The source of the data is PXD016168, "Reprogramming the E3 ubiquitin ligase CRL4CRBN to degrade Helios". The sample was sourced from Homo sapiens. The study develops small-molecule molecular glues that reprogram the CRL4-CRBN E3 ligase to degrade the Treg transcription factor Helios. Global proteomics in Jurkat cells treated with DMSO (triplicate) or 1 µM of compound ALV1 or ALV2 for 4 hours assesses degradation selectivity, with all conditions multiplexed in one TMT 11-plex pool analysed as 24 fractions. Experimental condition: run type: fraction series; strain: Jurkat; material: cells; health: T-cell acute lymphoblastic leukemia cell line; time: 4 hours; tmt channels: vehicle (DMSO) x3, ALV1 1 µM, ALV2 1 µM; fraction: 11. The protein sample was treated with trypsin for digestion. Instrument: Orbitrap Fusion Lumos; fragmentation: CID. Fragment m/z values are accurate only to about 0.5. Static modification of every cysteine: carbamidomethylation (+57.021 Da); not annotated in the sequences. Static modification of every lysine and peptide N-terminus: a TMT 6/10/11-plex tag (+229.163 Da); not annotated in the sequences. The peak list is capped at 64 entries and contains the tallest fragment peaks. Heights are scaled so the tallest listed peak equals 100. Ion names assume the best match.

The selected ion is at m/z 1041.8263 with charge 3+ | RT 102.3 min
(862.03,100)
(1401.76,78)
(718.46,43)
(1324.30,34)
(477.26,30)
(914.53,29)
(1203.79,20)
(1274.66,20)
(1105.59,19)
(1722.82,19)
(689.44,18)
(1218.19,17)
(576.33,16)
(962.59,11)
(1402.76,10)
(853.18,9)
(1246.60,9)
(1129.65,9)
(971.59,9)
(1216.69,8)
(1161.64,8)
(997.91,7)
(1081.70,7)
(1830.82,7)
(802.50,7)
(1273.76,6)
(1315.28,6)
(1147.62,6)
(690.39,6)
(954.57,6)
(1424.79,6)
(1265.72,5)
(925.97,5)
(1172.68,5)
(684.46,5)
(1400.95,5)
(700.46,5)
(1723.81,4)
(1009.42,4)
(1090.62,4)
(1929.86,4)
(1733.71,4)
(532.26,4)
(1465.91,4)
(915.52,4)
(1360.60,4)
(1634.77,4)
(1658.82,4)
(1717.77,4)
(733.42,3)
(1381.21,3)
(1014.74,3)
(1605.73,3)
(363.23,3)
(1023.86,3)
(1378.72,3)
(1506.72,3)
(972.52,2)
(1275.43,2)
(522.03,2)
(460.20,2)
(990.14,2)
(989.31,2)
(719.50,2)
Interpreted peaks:
363.23,y(3) +STR
477.26,y(4) +N
576.33,y(5) +V
689.44,y(6) +L
802.50,y(7) +L
962.59,y(8) +C
1090.62,y(9) +Q
1378.72,y(11) +CQ
733.42,y(12)++ +S
1722.82,y(14) +PC
862.03,y(14)++
925.97,y(15)++ +Q
997.91,y(17)++ +SG
1105.59,y(20)++ +GAS
1203.79,y(22)++ +PV
532.26,b(3) +SQS
718.46,b(4) +W
914.53,b(6) +PV
971.59,b(7) +G
1129.65,b(9) +AS
1216.69,b(10) +S
1273.76,b(11) +G
1401.76,b(12) +Q
1658.82,b(14) +PC
1081.70,b(18)++
1161.64,b(19)++ +C
1218.19,b(20)++ +L
1274.66,b(21)++ +L
1324.30,b(22)++ +V
1381.21,b(23)++ +N
1424.79,b(24)++ +S
460.20,y(4)-NH3
1360.60,y(11)-H2O
853.18,y(14)-H2O++
700.46,b(4)-H2O
1265.72,b(21)-H2O++
1315.28,b(22)-H2O++
719.50,b(4) M+1
915.52,b(6) M+1
972.52,b(7) M+1
1402.76,b(12) M+1
1723.81,y(14) M+1
Interpretation: SQSWPVGASSGQPCSCQQCLLVNSTR
ID confidence: 99%
Not ruled out: none
Modifications: only the fixed ones; Molecular formula: C125[13C]4H208N39[15N]O44S3; Error: +1.1 ppm; Cleavages seen: 18 of 25; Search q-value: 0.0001; Protein: E3 ubiquitin-protein ligase DTX1 (DTX1, Q86Y01); Protein's organism: Homo sapiens; Order not shown by the fragments: S1-S3, P5-V6, A8-S9, P13-C14, C16-Q17, T25-R26